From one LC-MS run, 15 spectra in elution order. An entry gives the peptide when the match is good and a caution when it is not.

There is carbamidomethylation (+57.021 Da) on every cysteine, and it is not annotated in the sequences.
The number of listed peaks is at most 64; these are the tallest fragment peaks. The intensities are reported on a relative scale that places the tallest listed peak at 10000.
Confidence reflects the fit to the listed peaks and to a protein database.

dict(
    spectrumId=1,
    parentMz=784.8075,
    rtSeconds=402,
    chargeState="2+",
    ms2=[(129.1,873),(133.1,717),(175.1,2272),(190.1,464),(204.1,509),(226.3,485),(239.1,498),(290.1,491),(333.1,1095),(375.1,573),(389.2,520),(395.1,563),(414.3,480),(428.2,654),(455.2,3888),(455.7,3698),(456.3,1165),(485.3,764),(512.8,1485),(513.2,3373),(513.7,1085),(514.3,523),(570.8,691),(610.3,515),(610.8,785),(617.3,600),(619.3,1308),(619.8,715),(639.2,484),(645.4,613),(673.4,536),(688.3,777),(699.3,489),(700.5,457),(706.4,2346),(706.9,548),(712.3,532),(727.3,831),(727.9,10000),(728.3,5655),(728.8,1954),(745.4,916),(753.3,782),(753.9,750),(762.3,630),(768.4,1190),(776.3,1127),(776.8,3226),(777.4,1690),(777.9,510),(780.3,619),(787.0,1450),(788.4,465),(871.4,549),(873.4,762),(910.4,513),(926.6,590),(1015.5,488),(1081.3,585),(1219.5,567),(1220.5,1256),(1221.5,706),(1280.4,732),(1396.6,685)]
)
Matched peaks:
175.1 y1
290.1 y2
762.3 y7
455.2 y8++
512.8 y9++
619.3 y11++
1396.6 y12
727.3 y13++
333.1 b3
428.2 y3-H2O
688.3 y6-NH3
745.4 y7-NH3
1219.5 y11-NH3
Peptide matches:
1. DGCPDDFGSGDRDR (prob. 99%)
Error: +3.0 ppm
Share of listed intensity explained: 20%
Backbone bonds with an ion: 8 of 13
Protein: AAA ATPase containing von Willebrand factor type A (VWA) domain (Nmar_1528, A9A4X0)
Residues: 117-130

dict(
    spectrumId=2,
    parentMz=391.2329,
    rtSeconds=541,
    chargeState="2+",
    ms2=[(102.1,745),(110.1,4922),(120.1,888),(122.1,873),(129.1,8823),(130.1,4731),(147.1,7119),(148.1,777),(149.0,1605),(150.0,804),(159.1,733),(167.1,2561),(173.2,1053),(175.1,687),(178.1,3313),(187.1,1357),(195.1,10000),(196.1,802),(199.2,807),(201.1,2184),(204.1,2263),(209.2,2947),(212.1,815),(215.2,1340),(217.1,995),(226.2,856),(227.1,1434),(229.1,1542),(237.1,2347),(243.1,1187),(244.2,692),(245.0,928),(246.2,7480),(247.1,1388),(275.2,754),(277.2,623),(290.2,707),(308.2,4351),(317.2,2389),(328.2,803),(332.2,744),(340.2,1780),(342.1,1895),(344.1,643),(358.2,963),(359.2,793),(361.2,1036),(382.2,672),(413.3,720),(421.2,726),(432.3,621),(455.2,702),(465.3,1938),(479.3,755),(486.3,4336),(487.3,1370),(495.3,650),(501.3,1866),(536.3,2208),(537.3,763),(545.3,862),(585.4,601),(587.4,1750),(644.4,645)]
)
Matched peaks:
147.1 y1
246.2 y2
361.2 y3
587.4 y5
195.1 b2
308.2 b3
421.2 b4
536.3 b5
129.1 y1-H2O
344.1 y3-NH3
290.2 b3-H2O
167.1 a2
382.2 parent-H2O++
110.1 immonium H
537.3 b5 isotope
Peptide matches:
1. GHLLDVK (prob. 98%)
Error: +2.4 ppm
Share of listed intensity explained: 45%
Backbone bonds with an ion: 5 of 6
Protein: Threonine synthase (Nmar_0833, A9A5L8)
Residues: 30-36

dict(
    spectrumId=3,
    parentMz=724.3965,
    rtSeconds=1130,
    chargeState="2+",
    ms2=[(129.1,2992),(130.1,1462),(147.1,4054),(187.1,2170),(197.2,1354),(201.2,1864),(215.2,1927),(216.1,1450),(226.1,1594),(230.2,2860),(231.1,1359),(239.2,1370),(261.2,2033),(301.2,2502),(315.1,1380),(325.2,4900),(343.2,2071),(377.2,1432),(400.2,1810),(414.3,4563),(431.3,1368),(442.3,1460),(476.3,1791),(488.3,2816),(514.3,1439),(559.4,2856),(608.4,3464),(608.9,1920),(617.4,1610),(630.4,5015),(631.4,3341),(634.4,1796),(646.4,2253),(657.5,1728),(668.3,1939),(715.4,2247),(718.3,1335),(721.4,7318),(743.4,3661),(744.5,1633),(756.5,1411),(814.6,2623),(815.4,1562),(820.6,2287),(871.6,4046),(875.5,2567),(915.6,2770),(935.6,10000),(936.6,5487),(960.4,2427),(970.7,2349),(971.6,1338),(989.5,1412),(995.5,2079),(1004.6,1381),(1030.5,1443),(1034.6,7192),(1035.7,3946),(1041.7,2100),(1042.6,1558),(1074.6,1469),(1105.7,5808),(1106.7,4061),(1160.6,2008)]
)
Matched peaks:
147.1 y1
634.4 y5
721.4 y6
820.6 y7
935.6 y8
1034.6 y9
1105.7 y10
215.2 b2
343.2 b3
414.3 b4
814.6 b8
129.1 y1-H2O
488.3 y4-H2O
197.2 b2-H2O
325.2 b3-H2O
187.1 a2
617.4 y5-NH3 or y11++
715.4 parent-H2O++
815.4 b8 isotope
936.6 y8 isotope
1035.7 y9 isotope
1106.7 y10 isotope
Peptide matches:
1. ITQAVDVSQM[Oxidation]IVK (prob. 99%)
Error: +2.2 ppm
Share of listed intensity explained: 49%
Backbone bonds with an ion: 8 of 12
Protein: DNA-binding protein (Nmar_0644, A9A3B1)
Residues: 26-38

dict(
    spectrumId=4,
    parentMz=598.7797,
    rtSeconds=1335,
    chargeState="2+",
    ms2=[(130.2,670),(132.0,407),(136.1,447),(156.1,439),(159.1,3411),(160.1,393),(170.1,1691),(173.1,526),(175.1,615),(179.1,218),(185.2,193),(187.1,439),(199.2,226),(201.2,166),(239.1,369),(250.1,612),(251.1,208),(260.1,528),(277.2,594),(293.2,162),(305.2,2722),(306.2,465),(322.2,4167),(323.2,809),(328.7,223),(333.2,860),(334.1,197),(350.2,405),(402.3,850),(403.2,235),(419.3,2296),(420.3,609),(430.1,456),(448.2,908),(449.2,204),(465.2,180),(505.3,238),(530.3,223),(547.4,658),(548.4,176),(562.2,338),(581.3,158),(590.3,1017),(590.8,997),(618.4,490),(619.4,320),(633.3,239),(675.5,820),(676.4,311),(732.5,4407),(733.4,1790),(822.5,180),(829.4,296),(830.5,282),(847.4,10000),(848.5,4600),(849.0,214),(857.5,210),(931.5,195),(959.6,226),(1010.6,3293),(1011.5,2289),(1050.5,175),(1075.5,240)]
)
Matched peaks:
175.1 y1
419.3 y3
547.4 y4
618.4 y5
675.5 y6
732.5 y7
847.4 y8
1010.6 y9
350.2 b2
305.2 y2-NH3
402.3 y3-NH3
530.3 y4-NH3
829.4 y8-H2O
333.2 b2-NH3
448.2 b3-NH3
857.5 b8-H2O
322.2 a2 or y2
136.1 immonium Y
403.2 y3-NH3 isotope
420.3 y3 isotope
449.2 b3-NH3 isotope
548.4 y4 isotope
676.4 y6 isotope
733.4 y7 isotope
848.5 y8 isotope
1011.5 y9 isotope
Peptide matches:
1. WYDGGAQPFR (prob. 99%)
Error: +3.2 ppm
Share of listed intensity explained: 70%
Backbone bonds with an ion: 8 of 9
Protein: A-type ATP synthase subunit I (Nmar_1693, A9A2R2)
Residues: 674-683

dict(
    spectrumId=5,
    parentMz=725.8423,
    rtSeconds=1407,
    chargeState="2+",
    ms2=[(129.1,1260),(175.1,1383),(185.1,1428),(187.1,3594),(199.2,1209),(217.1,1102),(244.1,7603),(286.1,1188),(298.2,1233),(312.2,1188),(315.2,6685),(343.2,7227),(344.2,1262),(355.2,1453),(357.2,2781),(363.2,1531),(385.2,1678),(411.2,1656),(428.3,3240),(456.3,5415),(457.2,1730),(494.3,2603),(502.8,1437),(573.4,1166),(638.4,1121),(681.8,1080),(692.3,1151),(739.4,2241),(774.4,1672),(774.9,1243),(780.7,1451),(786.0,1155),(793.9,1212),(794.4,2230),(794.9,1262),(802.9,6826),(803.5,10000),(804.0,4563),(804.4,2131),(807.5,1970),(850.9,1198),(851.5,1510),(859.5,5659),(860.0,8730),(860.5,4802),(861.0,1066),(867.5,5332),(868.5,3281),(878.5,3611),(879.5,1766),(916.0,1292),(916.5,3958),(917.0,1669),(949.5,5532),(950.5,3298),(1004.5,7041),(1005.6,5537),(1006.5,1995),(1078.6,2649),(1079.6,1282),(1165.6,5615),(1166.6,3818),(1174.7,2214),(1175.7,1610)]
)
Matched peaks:
363.2 y3
494.3 y4
692.3 y6
807.5 y7
878.5 y8
949.5 y9
1078.6 y10
1165.6 y11
187.1 b2
286.1 b3
573.4 b6
129.1 y1-H2O
355.2 b4-H2O
879.5 y8 isotope
950.5 y9 isotope
1079.6 y10 isotope
1166.6 y11 isotope
Peptide matches:
1. ADVSEAADVVMTDK (prob. 99%)
Error: +3.0 ppm
Share of listed intensity explained: 23%
Backbone bonds with an ion: 9 of 13
Protein: Iron-containing alcohol dehydrogenase (Nmar_1110, A9A4M8)
Residues: 274-287

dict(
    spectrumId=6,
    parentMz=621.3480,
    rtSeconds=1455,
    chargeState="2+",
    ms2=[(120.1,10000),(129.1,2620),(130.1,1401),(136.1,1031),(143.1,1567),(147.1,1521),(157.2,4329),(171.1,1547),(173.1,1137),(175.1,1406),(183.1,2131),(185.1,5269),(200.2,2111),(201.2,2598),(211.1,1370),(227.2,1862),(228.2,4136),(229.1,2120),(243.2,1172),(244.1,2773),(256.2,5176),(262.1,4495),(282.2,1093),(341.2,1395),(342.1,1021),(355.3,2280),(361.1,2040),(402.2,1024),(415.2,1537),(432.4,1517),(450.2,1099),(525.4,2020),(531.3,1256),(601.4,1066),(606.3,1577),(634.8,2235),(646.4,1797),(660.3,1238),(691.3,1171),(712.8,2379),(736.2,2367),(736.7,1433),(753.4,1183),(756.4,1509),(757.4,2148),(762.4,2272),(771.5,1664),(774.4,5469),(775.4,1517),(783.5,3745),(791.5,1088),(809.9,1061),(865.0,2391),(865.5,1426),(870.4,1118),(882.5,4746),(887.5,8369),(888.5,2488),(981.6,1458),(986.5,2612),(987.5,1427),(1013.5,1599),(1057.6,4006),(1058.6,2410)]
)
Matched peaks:
175.1 y1
402.2 y3
531.3 y4
646.4 y5
774.4 y6
887.5 y7
986.5 y8
1057.6 y9
185.1 b2
256.2 b3
355.3 b4
756.4 y6-H2O
757.4 y6-NH3
870.4 y7-NH3
450.2 b5-H2O
157.2 a2
228.2 a3
775.4 y6 isotope
888.5 y7 isotope
987.5 y8 isotope
1058.6 y9 isotope
Peptide matches:
1. AIAVLQDEINR (prob. 99%)
Error: +3.1 ppm
Share of listed intensity explained: 41%
Backbone bonds with an ion: 8 of 10
Protein: Phosphate transport regulator (Nmar_1038, A9A3K2)
Residues: 14-24

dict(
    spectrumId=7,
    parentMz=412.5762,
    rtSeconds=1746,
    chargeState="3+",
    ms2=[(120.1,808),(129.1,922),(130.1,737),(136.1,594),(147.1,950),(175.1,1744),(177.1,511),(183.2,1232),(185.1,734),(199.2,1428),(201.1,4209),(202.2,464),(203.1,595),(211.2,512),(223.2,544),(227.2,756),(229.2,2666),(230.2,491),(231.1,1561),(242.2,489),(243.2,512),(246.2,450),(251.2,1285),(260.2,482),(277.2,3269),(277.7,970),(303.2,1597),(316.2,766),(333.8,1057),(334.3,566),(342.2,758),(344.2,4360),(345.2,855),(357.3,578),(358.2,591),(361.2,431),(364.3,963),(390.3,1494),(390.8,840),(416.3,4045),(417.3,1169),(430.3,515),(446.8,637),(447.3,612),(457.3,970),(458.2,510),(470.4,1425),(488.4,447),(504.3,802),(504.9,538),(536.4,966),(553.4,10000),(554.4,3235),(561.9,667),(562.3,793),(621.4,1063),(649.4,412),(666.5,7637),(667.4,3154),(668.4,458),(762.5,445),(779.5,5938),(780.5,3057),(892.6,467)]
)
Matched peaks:
175.1 y1
303.2 y2
416.3 y3
553.4 y4
666.5 y5
333.8 y5++
779.5 y6
390.3 y6++
892.6 y7
446.8 y7++
504.3 y8++
561.9 y9++
229.2 b2
344.2 b3
457.3 b4
342.2 b6++
536.4 y4-NH3
649.4 y5-NH3
762.5 y6-NH3
211.2 b2-H2O
201.1 a2
316.2 a3
417.3 y3 isotope
554.4 y4 isotope
667.4 y5 isotope
780.5 y6 isotope
Peptide matches:
1. IDDILIHLQR (prob. 99%)
Error: +2.7 ppm
Share of listed intensity explained: 67%
Backbone bonds with an ion: 9 of 9
Protein: 2-alkenal reductase (Nmar_0594, A9A361)
Residues: 338-347

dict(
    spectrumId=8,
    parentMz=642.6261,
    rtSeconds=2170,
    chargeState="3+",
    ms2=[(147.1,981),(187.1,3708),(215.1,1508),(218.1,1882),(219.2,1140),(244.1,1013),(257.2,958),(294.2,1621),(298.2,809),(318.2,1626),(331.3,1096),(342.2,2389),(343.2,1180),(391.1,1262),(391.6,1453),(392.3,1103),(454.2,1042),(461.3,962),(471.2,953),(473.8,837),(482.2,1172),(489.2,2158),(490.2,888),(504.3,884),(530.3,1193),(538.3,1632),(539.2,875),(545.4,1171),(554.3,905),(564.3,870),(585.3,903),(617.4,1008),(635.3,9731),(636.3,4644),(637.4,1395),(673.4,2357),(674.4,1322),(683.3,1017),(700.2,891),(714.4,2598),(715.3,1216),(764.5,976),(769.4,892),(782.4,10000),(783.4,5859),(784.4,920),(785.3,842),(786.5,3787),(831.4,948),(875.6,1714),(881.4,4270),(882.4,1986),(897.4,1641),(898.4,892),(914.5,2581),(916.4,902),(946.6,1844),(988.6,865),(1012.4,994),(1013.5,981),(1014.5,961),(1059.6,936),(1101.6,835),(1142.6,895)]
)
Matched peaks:
147.1 y1
294.2 y2
538.3 y4
635.3 y5
318.2 y5++
782.4 y6
881.4 y7
1012.4 y8
215.1 b2
471.2 b4
585.3 b5
714.4 b6
914.5 b8
454.2 b4-NH3
187.1 a2
636.3 y5 isotope
715.3 b6 isotope
783.4 y6 isotope
882.4 y7 isotope
Peptide matches:
1. DVQQNEAEMVFPDEFK (prob. 99%)
Error: +2.7 ppm
Share of listed intensity explained: 51%
Backbone bonds with an ion: 11 of 15
Protein: Acetolactate synthase (Nmar_1072, A9A4J0)
Residues: 166-181

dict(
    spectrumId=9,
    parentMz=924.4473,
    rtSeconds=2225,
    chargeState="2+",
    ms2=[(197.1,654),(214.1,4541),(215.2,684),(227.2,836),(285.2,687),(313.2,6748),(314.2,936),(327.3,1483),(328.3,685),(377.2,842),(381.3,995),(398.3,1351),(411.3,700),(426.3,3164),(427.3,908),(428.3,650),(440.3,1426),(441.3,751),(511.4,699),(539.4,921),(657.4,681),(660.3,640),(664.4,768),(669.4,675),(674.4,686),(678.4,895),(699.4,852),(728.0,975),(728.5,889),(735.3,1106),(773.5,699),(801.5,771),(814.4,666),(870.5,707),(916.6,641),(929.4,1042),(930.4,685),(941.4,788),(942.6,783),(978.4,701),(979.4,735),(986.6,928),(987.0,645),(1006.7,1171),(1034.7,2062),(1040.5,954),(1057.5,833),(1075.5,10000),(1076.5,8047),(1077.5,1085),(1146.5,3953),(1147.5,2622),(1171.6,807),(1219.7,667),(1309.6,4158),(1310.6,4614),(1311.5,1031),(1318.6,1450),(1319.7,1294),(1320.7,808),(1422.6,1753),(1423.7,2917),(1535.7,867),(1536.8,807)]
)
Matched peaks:
377.2 y3
735.3 y6
978.4 y8
1075.5 y9
1146.5 y10
1309.6 y11
1422.6 y12
1535.7 y13
214.1 b2
313.2 b3
426.3 b4
539.4 b5
773.5 b7
870.5 b8
1057.5 y9-H2O
197.1 b2-NH3
285.2 a3
398.3 a4
511.4 a5
674.4 a6
427.3 b4 isotope
1076.5 y9 isotope
1147.5 y10 isotope
1536.8 y13 isotope
Peptide matches:
1. VNVLIYAPGWNEDDDK (prob. 99%)
Error: +3.4 ppm
Share of listed intensity explained: 58%
Backbone bonds with an ion: 9 of 15
Protein: Secreted periplasmic Zn-dependent protease (Nmar_1638, A9A1L9)
Residues: 89-104

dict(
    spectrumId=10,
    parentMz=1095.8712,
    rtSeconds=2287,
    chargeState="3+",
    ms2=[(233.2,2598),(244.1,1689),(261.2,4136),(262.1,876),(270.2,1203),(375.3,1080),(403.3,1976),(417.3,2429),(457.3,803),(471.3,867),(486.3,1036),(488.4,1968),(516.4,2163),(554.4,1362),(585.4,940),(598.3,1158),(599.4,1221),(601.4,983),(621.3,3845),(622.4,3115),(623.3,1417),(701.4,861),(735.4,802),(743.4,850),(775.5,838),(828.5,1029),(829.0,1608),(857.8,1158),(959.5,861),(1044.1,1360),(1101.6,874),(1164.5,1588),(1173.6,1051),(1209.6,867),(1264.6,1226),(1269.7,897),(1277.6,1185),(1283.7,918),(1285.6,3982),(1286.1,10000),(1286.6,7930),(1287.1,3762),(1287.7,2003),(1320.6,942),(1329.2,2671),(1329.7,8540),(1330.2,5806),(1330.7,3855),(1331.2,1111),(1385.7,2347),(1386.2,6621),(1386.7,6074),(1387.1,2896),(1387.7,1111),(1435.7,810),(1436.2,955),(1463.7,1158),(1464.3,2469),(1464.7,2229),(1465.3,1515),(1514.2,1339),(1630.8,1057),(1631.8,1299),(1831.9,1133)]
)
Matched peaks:
244.1 y3
598.3 y6
1285.6 y23++
857.8 y23+++
1329.2 y24++
1385.7 y25++
1463.7 y27++
261.2 b2
417.3 b4
516.4 b5
1209.6 b12-H2O
233.2 a2
488.4 a5
601.4 a6
Peptide matches:
1. IFVGVLSPEGEVIDYTNEDNRKPDEPQPGA (prob. 90%)
Error: +2.5 ppm
Share of listed intensity explained: 21%
Backbone bonds with an ion: 8 of 29
Protein: Fe(2+)-trafficking protein (Nmar_1422, A9A3Q6)
Residues: 65-94

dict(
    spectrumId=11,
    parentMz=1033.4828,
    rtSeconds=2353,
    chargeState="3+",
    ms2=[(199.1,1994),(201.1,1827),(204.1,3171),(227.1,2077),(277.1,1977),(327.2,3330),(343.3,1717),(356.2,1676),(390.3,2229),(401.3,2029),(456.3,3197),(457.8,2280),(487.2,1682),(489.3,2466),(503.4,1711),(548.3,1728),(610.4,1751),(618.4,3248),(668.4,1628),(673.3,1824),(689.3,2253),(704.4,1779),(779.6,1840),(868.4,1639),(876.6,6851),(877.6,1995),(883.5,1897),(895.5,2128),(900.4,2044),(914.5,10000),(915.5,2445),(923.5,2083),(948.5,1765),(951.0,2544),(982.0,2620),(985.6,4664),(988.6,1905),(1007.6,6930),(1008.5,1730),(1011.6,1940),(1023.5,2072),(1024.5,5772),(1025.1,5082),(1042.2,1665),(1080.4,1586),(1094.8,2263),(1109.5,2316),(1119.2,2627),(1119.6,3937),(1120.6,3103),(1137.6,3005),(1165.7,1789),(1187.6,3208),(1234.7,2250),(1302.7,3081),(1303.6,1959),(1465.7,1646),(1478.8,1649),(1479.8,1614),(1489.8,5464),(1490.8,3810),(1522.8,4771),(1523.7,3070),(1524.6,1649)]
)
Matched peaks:
204.1 y2
489.3 y5
618.4 y6
689.3 y7
914.5 y9
457.8 y9++
985.6 y10
1187.6 y12
1302.7 y13
1465.7 y14
1522.8 y15
1024.5 b10
1137.6 b11
1234.7 b12
668.4 b13++
327.2 b4-NH3
673.3 b7-H2O
1119.6 b11-H2O
915.5 y9 isotope
1120.6 b11-H2O isotope
1303.6 y13 isotope
1523.7 y15 isotope
Peptide matches:
1. GQTGLSM[Oxidation]AFDLPTQIGYDSDAPQAEGEVGK (prob. 90%)
Error: +2.6 ppm
Share of listed intensity explained: 42%
Backbone bonds with an ion: 14 of 29
Protein: Methylmalonyl-CoA mutase, large subunit (Nmar_0954, A9A2D9)
Residues: 83-112

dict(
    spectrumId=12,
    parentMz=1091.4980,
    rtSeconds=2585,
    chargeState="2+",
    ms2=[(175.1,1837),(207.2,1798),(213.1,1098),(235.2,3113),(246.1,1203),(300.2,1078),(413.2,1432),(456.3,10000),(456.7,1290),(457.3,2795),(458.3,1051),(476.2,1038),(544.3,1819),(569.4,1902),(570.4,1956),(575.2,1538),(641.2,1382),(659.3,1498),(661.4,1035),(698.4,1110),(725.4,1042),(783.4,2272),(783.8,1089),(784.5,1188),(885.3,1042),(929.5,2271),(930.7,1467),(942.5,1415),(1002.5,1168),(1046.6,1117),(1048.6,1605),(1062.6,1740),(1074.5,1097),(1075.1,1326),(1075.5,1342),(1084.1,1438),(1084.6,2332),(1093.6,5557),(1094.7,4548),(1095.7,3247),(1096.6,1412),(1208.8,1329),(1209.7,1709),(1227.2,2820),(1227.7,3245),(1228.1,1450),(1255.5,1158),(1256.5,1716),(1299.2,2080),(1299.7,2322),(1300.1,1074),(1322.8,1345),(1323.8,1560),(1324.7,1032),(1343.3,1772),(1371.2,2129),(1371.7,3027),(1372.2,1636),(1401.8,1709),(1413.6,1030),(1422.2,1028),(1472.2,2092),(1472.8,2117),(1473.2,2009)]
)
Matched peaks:
175.1 y1
1323.8 y12
1324.7 y12 isotope
Peptide matches:
1. IAGVCNEDGNVVGMMPHPER (prob. 60%)

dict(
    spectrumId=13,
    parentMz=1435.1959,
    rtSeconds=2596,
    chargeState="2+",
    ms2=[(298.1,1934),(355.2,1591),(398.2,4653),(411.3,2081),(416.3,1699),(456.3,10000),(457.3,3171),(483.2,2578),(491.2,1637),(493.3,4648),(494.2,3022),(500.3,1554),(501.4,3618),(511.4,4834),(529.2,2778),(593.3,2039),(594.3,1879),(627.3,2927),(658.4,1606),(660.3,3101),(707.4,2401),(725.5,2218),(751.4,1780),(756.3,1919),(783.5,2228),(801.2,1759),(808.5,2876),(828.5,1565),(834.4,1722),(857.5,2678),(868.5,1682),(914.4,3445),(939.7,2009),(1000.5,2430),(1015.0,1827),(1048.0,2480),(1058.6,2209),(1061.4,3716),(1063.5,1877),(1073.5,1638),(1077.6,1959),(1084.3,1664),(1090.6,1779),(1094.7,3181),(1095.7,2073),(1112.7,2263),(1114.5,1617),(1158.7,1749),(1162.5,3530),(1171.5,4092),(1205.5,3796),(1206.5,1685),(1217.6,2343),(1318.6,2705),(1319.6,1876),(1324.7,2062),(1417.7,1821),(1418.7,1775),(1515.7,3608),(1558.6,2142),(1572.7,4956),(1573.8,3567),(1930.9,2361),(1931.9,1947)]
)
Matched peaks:
593.3 y5
756.3 y6
857.5 y7
914.4 y8
1061.4 y9
1217.6 y11
1515.7 y14
1572.7 y15
1930.9 y18
1171.5 y22++
416.3 b5
529.2 b6
725.5 b8
939.7 b10
398.2 b5-H2O
511.4 b6-H2O
707.4 b8-H2O
808.5 b9-H2O
501.4 a6
1573.8 y15 isotope
1931.9 y18 isotope
Peptide matches:
1. LGTGSIPVTITEQGPNSGVFGTYDESDK (prob. 90%)
Error: +3.7 ppm
Share of listed intensity explained: 38%
Backbone bonds with an ion: 12 of 27
Protein: Uncharacterized protein (Nmar_1547, A9A4Y9)
Residues: 397-424

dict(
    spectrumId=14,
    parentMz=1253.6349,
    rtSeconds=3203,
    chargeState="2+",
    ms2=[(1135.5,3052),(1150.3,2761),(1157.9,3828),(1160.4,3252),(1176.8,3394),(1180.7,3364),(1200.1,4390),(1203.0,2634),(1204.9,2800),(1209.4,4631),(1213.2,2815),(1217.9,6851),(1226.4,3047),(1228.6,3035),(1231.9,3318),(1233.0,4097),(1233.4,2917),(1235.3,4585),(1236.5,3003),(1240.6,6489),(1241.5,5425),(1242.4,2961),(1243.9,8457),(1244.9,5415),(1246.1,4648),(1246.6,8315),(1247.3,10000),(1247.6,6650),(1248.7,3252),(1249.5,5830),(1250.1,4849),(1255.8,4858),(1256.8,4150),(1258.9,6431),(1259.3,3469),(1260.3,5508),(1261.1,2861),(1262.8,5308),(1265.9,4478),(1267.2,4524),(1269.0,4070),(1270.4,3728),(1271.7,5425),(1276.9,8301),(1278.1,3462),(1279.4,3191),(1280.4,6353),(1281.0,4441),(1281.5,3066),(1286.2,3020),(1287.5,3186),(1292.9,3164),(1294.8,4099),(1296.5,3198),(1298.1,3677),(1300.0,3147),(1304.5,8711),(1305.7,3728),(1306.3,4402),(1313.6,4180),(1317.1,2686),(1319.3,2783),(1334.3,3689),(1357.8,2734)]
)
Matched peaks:
1357.8 b13
Peptide matches:
1. ISSSAQTELQNVVETIVTENESK (prob. 60%)

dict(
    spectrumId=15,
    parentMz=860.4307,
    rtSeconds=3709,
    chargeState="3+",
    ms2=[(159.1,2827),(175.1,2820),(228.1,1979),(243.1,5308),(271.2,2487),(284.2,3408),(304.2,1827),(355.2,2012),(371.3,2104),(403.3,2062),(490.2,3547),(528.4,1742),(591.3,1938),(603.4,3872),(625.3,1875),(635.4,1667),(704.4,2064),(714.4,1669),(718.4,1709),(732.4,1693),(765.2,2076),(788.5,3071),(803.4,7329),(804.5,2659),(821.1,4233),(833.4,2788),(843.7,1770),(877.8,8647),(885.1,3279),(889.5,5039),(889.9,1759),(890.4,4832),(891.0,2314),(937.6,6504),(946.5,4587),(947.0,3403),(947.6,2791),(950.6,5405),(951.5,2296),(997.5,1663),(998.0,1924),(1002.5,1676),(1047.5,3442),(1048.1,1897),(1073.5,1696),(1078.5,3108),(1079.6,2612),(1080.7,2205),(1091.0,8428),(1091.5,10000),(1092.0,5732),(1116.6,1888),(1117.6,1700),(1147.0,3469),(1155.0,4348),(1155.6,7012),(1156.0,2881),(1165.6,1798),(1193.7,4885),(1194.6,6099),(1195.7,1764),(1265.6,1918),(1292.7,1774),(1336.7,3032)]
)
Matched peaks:
175.1 y1
304.2 y2
490.2 y4
591.3 y5
704.4 y6
833.4 y7
946.5 y8
1147.0 y10
603.4 b5-H2O
Peptide matches:
1. YEVTQGDILLDGESILELTADER (prob. 90%)
Error: +2.0 ppm
Share of listed intensity explained: 13%
Backbone bonds with an ion: 8 of 22
Protein: FeS assembly ATPase SufC (Nmar_0516, A9A1Z9)
Residues: 55-77

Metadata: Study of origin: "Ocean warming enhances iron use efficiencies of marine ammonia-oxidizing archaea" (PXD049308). The sample was taken from Nitrosopumilus maritimus SCM1. Conditions of this sample: strain: SCM1; material: whole cells; medium: trace metal clean medium with 1 mM ammonia. Protein cleavage by trypsin. What were the spectra measured on? Orbitrap Fusion. Expect fragment mass errors of up to 0.5 m/z.